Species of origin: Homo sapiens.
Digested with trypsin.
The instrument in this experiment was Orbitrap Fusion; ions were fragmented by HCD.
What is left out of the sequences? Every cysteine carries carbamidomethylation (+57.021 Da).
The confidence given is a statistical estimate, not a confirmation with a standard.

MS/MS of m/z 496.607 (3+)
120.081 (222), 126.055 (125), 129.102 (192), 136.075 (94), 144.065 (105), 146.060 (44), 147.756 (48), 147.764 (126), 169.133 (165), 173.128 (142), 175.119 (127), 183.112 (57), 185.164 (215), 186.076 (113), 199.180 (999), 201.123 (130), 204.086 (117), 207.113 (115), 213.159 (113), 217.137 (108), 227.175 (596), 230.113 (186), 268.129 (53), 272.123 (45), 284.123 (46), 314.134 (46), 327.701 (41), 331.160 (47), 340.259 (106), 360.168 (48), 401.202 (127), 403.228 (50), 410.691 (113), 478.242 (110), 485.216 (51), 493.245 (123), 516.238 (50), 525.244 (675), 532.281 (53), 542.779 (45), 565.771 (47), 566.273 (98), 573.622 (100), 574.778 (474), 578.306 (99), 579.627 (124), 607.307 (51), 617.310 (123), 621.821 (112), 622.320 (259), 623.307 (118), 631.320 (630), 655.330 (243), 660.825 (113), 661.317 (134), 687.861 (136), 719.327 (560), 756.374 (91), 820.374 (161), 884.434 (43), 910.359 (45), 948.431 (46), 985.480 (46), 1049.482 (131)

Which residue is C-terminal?
R (arginine).

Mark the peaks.
mz,ion
175.119,y1
485.216,y3
719.327,y5
360.168,y5++
820.374,y6
410.691,y6++
948.431,y7
1049.482,y8
525.244,y8++
574.778,y9++
631.320,y10++
687.861,y11++
227.175,b2
340.259,b3
655.330,y5-CH4SO
756.374,y6-CH4SO
884.434,y7-CH4SO
985.480,y8-CH4SO
493.245,y8-CH4SO++
516.238,y8-H2O++
542.779,y9-CH4SO++
565.771,y9-H2O++
622.320,y10-H2O++
199.180,a2
173.128,VT-CO internal
183.112,VT-H2O internal
185.164,IV-CO internal
201.123,VT internal
213.159,IV internal
230.113,TQ internal
331.160,TQT internal
136.075,immonium Y

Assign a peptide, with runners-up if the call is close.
{"ILIVTQTPHYM[Oxidation]R": "99%"}

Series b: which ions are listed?
b2 and b3.

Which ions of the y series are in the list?
y1, y3, y5, y6, y7, y8, y9, y10 and y11.

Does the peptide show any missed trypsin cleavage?
Missed sites: 0.